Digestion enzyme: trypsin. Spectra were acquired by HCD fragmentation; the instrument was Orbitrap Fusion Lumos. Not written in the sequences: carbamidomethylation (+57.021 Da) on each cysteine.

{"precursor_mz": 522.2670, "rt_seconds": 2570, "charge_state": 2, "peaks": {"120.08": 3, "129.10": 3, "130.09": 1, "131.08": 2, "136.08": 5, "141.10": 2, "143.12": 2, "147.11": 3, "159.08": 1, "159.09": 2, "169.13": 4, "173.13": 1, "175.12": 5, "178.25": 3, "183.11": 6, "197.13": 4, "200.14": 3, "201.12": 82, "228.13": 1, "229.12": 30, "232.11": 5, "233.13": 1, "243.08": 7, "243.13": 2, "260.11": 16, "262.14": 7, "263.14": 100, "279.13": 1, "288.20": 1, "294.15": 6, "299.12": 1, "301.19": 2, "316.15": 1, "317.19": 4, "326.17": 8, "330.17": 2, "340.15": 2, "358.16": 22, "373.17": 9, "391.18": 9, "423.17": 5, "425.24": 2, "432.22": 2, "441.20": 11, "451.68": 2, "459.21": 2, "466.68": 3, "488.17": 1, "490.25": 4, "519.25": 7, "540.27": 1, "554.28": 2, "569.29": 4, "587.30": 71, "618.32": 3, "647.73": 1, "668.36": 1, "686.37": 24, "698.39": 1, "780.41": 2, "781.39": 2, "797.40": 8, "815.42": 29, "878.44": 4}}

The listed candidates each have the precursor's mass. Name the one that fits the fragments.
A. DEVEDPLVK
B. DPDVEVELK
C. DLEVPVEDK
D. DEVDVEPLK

C. Matched b and y ions by option: 1 for A, 1 for B, 11 for C and 1 for D.

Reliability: confident
Fragment assignments:
- y1-H2O+, 129.10
- y1-NH3+, 130.09
- y1+, 147.11
- VP-CO internal, 169.13
- VP internal, 197.13
- a2+, 201.12
- b2+, 229.12
- LE internal, 243.13
- y2+, 262.14
- y5++, 294.15
- EVP internal, 326.17
- a3+, 330.17
- b3-H2O+, 340.15
- b3+, 358.16
- y3-H2O+, 373.17
- y3+, 391.18
- EVPV internal, 425.24
- PVED internal, 441.20
- y4+, 490.25
- b5+, 554.28
- y5-H2O+, 569.29
- y5+, 587.30
- y6-H2O+, 668.36
- y6+, 686.37
- y7-H2O+, 797.40
- y7+, 815.42